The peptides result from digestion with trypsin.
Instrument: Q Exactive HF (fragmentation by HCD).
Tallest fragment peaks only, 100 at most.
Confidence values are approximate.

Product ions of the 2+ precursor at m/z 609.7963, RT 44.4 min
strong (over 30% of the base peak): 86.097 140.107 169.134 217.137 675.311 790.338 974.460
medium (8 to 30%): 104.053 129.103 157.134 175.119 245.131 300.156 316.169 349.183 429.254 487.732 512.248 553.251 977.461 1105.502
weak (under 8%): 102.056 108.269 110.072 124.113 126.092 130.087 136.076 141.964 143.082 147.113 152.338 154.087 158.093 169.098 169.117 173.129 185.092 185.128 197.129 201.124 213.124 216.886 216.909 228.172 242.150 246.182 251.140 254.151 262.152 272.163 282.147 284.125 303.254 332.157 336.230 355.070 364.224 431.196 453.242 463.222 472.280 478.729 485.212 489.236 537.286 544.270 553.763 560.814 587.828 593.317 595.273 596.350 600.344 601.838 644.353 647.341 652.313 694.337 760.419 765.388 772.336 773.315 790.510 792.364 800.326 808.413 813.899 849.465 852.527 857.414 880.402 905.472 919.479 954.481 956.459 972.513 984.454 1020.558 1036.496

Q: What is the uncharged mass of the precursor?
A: 1217.578 Da; that is (m/z − 1.00728) times 2.

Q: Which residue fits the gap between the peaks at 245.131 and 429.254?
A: Measured gap 184.123 versus residue mass 184.121: a match to lysine (K) with propionylation.

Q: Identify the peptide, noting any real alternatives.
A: LMK(prop)DYYSSR
Match confidence: 0.90
Lower-ranked matches: nothing close

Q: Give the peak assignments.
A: 175.119 y1 | 262.152 y2 | 349.183 y3 | 512.248 y4 | 675.311 y5 | 790.338 y6 | 974.460 y7 | 487.732 y7 2+ | 1105.502 y8 | 553.251 y8 2+ | 245.131 b2 | 429.254 b3 | 158.093 y1-NH3 | 332.157 y3-NH3 | 773.315 y6-NH3 | 478.729 y7-H2O 2+ | 217.137 a2 | 272.163 int K(prop)D-CO | 300.156 int K(prop)D | 316.169 int MK(prop) | 431.196 int MK(prop)D | 463.222 int K(prop)DY | 86.097 imm L/I | 104.053 imm M | 136.076 imm Y

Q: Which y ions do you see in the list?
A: y1, y2, y3, y4, y5, y6, y7 and y8.

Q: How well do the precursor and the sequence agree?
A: Error +2.4 ppm vs. calculated m/z 609.7948.

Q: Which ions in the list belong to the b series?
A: b2 and b3.